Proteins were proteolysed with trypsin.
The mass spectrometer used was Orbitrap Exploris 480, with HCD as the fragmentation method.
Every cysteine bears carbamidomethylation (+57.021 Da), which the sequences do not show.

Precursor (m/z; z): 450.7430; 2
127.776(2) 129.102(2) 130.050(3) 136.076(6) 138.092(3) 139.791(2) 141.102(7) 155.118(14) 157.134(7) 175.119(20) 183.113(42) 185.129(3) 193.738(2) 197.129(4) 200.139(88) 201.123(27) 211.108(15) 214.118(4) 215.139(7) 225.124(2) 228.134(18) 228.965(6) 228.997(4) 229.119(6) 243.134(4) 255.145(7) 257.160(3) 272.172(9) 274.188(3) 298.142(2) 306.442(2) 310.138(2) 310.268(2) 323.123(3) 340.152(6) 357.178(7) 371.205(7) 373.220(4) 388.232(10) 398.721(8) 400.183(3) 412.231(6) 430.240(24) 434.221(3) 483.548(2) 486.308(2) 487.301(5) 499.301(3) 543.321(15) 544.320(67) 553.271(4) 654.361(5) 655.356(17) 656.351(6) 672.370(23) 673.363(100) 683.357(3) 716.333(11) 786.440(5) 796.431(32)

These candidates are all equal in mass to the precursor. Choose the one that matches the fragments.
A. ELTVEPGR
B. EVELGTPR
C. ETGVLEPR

The answer is EVELGTPR, option B. Tally of matched b and y ions: 2 for A, 7 for B and 2 for C.

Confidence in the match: confident
Annotation: 175.119 y1; 201.123 a2; 211.108 b2-H2O; 229.119 b2; 255.145 y2-NH3; 272.172 y2; 340.152 b3-H2O; 373.220 y3; 412.231 y4-H2O; 430.240 y4; 543.321 y5; 654.361 y6-H2O; 672.370 y6